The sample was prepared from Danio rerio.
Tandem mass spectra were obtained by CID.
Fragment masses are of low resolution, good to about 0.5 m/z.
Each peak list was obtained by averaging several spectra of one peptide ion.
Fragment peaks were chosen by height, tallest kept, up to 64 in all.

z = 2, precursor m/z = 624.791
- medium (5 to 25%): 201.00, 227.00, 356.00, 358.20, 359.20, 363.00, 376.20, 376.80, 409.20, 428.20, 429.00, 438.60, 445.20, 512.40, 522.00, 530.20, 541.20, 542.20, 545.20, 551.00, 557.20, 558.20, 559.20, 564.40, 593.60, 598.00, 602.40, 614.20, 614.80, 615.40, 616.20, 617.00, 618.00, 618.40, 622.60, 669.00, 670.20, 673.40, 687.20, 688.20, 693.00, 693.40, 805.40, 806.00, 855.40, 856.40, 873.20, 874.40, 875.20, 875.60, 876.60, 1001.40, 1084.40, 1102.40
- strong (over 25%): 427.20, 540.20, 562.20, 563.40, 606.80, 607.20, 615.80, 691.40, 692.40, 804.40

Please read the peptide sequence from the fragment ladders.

The precursor ion (m/z 624.791, charge 2+) has a neutral mass of 1247.567 Da.

The y ions, taken from the C-terminus, build up from water plus a proton (19.018):
y ion 376.20: +357.18 = a gap that this step does not resolve
y ion 562.20: +186.00 = W
y ion 691.40: +129.20 = E
y ion 804.40: +113.00 = L/I
Beyond the last y ion, up to the whole peptide (MH+): 444.17 = a gap that this step does not resolve

b series, read from the N-terminus, beginning at a proton (1.007):
b ion 445.20: +444.19 = a gap that this step does not resolve
b ion 558.20: +113.00 = L/I
b ion 687.20: +129.00 = E
b ion 873.20: +186.00 = W
b ion 1001.40: +128.20 = K/Q
b ion 1102.40: +101.00 = T
The last b ion falls 128.16 short of MH+ minus water, which corresponds to K/Q

From these steps alone: <gap 444.19>LEW(K/Q)T(K/Q). L stands for leucine or isoleucine, which have the same mass.

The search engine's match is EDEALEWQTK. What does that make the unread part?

EDEA weighs 444.149, for the gap of 444.19.
Peptide mass: 1247.567 Da (calculated).

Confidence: 99%
Peaks accounted for:
227.00 → b2-H2O
356.00 → b3-H2O
358.20 → y3-H2O
376.20 → y3
427.20 → b4-H2O
428.20 → b4-H2O iso1
445.20 → b4
530.20 → a5
540.20 → b5-H2O
541.20 → b5-H2O iso1
545.20 → y4-NH3
558.20 → b5
559.20 → b5 iso1
562.20 → y4
615.80 → precursor-H2O^2
673.40 → y5-H2O
687.20 → b6
691.40 → y5
692.40 → y5 iso1
804.40 → y6
805.40 → y6 iso1
855.40 → b7-H2O
856.40 → b7-H2O iso1
873.20 → b7
1001.40 → b8
1084.40 → b9-H2O
1102.40 → b9